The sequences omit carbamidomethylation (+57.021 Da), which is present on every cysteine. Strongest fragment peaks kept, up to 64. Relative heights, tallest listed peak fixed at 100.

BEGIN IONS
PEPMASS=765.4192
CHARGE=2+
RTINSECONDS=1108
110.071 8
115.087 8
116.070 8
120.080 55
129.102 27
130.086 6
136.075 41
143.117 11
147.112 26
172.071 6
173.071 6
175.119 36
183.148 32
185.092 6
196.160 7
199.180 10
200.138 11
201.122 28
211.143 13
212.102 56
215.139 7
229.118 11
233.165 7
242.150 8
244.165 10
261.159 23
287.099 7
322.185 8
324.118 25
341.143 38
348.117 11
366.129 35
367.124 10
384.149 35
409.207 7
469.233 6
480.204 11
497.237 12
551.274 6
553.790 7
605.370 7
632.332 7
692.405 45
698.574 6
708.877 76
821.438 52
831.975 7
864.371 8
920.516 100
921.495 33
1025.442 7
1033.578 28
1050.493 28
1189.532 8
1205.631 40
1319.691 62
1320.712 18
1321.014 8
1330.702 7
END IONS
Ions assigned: 175.12 (y1) | 322.19 (y2) | 605.37 (y5) | 692.41 (y6) | 821.44 (y7) | 920.52 (y8) | 1205.63 (y11) | 1319.69 (y12) | 708.88 (y13^2+) | 211.14 (b2) | 497.24 (b5) | 480.20 (b5-NH3) | 183.15 (a2) | 172.07 (int NG) | 201.12 (int DI-CO) | 212.10 (int PN) | 229.12 (int DI) | 233.17 (int IF-CO) | 261.16 (int IF) | 287.10 (int NGD) | 384.15 (int PNGD) | 120.08 (imm. F)
What it could be: {"LPNGDIVESGLIFR": 0.99}
Mods: none
Theoretical neutral mass: 1528.8249 Da
Error: -0.7 ppm
Matched intensity: 59%
Bonds covered: 10 of 13
Source protein: Glutamate dehydrogenase 2 (glud2, Q54VI3)
Protein positions: 790-803
Protein's organism: Dictyostelium discoideum
Neutral mass: 1528.824 Da

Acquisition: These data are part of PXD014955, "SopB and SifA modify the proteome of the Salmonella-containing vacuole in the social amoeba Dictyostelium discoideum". Species listed for the study: Dictyostelium discoideum and Salmonella enterica subsp. enterica serovar Typhimurium str. 14028S. Sample details: fraction: gel slice 4. Enzymatic digestion was performed using trypsin. Instrument: Q Exactive; fragmentation: HCD.